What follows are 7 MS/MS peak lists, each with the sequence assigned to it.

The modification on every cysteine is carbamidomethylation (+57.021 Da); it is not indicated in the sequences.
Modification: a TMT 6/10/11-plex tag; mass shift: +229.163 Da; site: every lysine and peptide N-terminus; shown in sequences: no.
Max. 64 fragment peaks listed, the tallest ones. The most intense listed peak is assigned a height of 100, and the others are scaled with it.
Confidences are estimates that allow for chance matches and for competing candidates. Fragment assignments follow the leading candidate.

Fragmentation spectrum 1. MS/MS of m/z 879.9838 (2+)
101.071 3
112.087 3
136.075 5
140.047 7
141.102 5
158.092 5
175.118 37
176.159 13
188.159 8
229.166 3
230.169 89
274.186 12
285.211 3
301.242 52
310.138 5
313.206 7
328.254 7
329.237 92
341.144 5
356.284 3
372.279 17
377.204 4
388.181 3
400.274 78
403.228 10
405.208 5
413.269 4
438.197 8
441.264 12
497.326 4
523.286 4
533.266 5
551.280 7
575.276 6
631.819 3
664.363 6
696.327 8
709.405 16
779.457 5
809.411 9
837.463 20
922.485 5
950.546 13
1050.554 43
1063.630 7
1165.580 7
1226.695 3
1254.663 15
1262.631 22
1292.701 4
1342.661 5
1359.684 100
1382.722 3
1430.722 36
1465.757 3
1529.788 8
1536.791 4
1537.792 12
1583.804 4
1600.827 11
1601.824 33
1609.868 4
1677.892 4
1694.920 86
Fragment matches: y1 175.118 | y3 405.208 | y4 533.266 | y5 696.327 | y6 809.411 | y8 1050.554 | y9 1165.580 | y10 1262.631 | y10(2+) 631.819 | y11 1359.684 | y12 1430.722 | b1 329.237 | b2 400.274 | b3 497.326 | b5 709.405 | b6 837.463 | b7 950.546 | b8 1063.630 | b9 1226.695 | y1-NH3 158.092 | y3-NH3 388.181 | y11-NH3 1342.661 | a1 301.242 | a2 372.279 | int. PPD 310.138 | int. PDQ 341.144 | int. PPDQ 438.197 | int. PPDQI 551.280 | int. PPDQIL 664.363 | immonium Q 101.071 | immonium R-NH3 112.087 | immonium Y 136.075 | cleaved tag 230.169
Hits:
- VAPPDQILYQTER [high, 99%]
Molecular formula: C76[13C]4H128N19[15N]O24
Source protein: Malectin domain-containing protein (NEMVEDRAFT_v1g179566, A7RLY6)
Species: Nematostella vectensis
Measured neutral mass: 1757.953 Da
Order taken from the database: T11-E12

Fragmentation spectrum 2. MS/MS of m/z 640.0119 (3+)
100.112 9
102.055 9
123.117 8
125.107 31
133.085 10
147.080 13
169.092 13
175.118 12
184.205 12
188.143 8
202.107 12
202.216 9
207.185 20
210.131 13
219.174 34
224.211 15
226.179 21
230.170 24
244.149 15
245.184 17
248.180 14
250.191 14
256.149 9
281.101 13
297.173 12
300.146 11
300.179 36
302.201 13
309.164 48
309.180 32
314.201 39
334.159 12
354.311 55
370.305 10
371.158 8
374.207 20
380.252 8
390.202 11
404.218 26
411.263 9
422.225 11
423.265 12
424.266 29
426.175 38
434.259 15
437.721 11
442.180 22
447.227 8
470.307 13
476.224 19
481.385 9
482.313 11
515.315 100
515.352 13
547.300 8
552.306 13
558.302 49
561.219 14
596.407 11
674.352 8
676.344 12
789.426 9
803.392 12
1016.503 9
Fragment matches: y1 175.118 | y5 547.300 | y6 676.344 | y7 789.426 | b4 674.352 | b5 803.392 | b8 1016.503 | immonium E 102.055 | cleaved tag 230.170
Hits:
- SEVEEAAALLEMAGIR [fairly high, 90%]
Molecular formula: C79[13C]4H141N20[15N]O28S
Source protein: VWFA domain-containing protein (NEMVEDRAFT_v1g207953, A7S7E3)
Species: Nematostella vectensis
Measured neutral mass: 1917.014 Da
Order taken from the database: S1-E4, M12-I15

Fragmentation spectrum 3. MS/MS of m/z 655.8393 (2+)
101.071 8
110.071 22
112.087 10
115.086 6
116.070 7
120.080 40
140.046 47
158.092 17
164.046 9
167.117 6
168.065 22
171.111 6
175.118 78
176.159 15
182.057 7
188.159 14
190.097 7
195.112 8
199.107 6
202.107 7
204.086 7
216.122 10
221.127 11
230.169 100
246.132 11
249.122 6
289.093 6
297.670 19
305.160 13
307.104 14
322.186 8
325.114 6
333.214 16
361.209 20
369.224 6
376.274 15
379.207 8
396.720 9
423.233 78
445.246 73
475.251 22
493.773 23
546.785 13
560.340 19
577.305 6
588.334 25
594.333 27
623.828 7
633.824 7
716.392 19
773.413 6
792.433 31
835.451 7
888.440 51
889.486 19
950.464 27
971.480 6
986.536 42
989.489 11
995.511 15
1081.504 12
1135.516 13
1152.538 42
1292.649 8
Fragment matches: y1 175.118 | y2 322.186 | y3 423.233 | y9 950.464 | b1 361.209 | b3 475.251 | b4 588.334 | b5 716.392 | b6 773.413 | b7 888.440 | b8 989.489 | y1-NH3 158.092 | y2-NH3 305.160 | b8-H2O 971.480 | a1 333.214 | a4 560.340 | immonium Q 101.071 | immonium R-NH3 112.087 | immonium F 120.080 | cleaved tag 230.169
Hits:
- MGGIQGDTFR [high, 99%]
Molecular formula: C53[13C]4H92N15[15N]O17S
Source protein: Uncharacterized protein (NEMVEDRAFT_v1g199871, A7RNV2)
Species: Nematostella vectensis
Measured neutral mass: 1309.664 Da
Order taken from the database: none

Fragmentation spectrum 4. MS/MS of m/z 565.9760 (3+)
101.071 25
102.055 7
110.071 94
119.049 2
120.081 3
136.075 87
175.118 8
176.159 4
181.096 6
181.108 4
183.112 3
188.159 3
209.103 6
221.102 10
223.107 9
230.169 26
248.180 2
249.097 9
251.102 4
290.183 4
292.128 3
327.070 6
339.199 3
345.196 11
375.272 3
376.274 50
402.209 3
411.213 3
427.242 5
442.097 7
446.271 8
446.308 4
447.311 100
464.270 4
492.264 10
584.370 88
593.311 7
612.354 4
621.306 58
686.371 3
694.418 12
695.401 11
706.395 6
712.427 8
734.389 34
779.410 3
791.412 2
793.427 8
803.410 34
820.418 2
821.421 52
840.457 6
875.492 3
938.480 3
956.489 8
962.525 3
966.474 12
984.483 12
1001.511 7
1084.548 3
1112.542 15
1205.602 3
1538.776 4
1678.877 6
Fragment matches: y1 376.274 | y2 447.311 | y3 584.370 | y4 712.427 | y5 875.492 | y6 962.525 | b1 345.196 | b2 492.264 | b3 621.306 | b4 734.389 | b5 821.421 | b6 984.483 | b7 1112.542 | y4-H2O 694.418 | y4-NH3 695.401 | b5-H2O 803.410 | b6-H2O 966.474 | a2 464.270 | a3 593.311 | a4 706.395 | a5 793.427 | a6 956.489 | a7 1084.548 | int. HA-CO 181.108 | int. HA 209.103 | int. SY-CO 223.107 | int. SY 251.102 | int. YQ 292.128 | immonium Q 101.071 | immonium E 102.055 | immonium H 110.071 | immonium F 120.081 | immonium Y 136.075 | cleaved tag 230.169
Hits:
- DFELSYQHAK [high, 99%]
Molecular formula: C72[13C]8H120N16[15N]2O22
Source protein: DED domain-containing protein (NEMVEDRAFT_v1g215101, A7SNU7)
Species: Nematostella vectensis
Measured neutral mass: 1694.906 Da
Order taken from the database: none

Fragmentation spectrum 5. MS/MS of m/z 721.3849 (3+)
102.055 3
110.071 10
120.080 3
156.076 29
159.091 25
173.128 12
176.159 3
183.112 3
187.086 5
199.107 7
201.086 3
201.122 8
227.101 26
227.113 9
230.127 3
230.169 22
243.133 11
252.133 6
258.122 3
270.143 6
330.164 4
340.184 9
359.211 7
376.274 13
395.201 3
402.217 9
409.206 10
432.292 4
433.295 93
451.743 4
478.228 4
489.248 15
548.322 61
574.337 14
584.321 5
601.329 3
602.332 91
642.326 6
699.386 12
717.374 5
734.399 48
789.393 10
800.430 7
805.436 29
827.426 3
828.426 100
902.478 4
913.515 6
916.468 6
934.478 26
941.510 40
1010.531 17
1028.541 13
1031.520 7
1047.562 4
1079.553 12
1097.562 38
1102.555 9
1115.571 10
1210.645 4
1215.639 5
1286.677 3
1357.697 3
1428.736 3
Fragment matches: y1 376.274 | y2 433.295 | y3 548.322 | y4 734.399 | y5 805.436 | y6 934.478 | y7 1047.562 | b2 402.217 | b3 489.248 | b4 602.332 | b5 699.386 | b6 828.426 | b7 941.510 | b8 1028.541 | b9 1115.571 | b11 1357.697 | b12 1428.736 | y4-NH3 717.374 | y6-H2O 916.468 | b4-H2O 584.321 | b8-H2O 1010.531 | b9-H2O 1097.562 | b10-H2O 1210.645 | a4 574.337 | a6 800.430 | a7 913.515 | int. SL-CO 173.128 | int. SL-H2O 183.112 | int. PE-CO 199.107 | int. EA 201.086 | int. SL 201.122 | int. PE 227.101 | int. AW-CO 230.127 | int. EL 243.133 | int. AW 258.122 | int. ELS 330.164 | int. LPE 340.184 | immonium E 102.055 | immonium W 159.091 | cleaved tag 230.169
Hits:
- GDSLPELSSIEAWDGK [high, 99%]
Molecular formula: C90[13C]8H154N20[15N]2O32
Source protein: protein disulfide-isomerase (NEMVEDRAFT_v1g117546, A7SGL1)
Species: Nematostella vectensis
Measured neutral mass: 2161.133 Da
Order taken from the database: G1-D2

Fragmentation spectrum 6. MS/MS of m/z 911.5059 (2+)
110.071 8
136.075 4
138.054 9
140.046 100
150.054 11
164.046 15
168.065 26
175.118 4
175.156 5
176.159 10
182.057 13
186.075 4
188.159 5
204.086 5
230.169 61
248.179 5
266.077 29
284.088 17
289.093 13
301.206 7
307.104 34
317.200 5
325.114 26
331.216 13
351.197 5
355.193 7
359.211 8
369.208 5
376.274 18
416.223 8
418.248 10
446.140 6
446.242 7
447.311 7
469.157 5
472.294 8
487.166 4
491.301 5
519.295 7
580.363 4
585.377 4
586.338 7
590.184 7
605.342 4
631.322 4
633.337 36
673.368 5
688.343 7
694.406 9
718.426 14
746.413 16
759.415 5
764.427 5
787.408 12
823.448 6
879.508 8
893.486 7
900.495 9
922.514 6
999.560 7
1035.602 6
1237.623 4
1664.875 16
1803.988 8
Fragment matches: y1 376.274 | y3 580.363 | y4 694.406 | y5 823.448 | y6 922.514 | y7 1035.602 | b1 317.200 | b2 446.242 | b4 631.322 | b5 688.343 | b6 787.408 | b7 900.495 | b8 999.560 | a2 418.248 | a6 759.415 | cleaved tag 230.169
Hits:
- SEGQGVIVENGFK [fairly high, 90%]
Molecular formula: C75[13C]8H134N18[15N]2O25
Source protein: Uncharacterized protein (NEMVEDRAFT_v1g20161, A7S3G3)
Species: Nematostella vectensis
Measured neutral mass: 1820.997 Da
Order taken from the database: G3-Q4, G11-F12

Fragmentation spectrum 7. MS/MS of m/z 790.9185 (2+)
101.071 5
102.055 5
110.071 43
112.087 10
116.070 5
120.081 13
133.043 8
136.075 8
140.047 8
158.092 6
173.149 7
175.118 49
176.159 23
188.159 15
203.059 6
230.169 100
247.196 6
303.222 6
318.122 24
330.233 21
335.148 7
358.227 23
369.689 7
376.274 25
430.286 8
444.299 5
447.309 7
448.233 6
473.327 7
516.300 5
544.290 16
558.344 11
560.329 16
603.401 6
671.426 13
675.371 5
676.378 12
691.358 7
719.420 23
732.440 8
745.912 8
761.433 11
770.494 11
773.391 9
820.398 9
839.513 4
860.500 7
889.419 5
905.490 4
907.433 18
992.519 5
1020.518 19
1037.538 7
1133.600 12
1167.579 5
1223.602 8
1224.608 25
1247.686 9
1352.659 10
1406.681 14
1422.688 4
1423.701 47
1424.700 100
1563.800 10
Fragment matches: y1 175.118 | y2 335.148 | y3 448.233 | y6 761.433 | y8 1037.538 | y10 1223.602 | b1 358.227 | b3 544.290 | b4 691.358 | b5 820.398 | b6 907.433 | b7 1020.518 | b8 1133.600 | y1-NH3 158.092 | y2-NH3 318.122 | b6-H2O 889.419 | a1 330.233 | a3 516.300 | a7 992.519 | immonium Q 101.071 | immonium E 102.055 | immonium R-NH3 112.087 | immonium F 120.081 | immonium C(cam) 133.043 | cleaved tag 230.169
Hits:
- QGEFESLLICR [high, 99%]
Molecular formula: C66[13C]4H114N17[15N]O21S
Source protein: Uncharacterized protein (NEMVEDRAFT_v1g232381, A7RX56)
Species: Nematostella vectensis
Measured neutral mass: 1579.822 Da
Order taken from the database: G2-E3

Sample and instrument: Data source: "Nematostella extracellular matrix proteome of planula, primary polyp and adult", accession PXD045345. Biological source: Nematostella vectensis. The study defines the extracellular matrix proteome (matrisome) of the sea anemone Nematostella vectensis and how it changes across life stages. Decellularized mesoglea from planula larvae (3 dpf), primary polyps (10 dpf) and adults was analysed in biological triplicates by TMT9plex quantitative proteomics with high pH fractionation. Cleaved with trypsin. Source instrument: Q Exactive.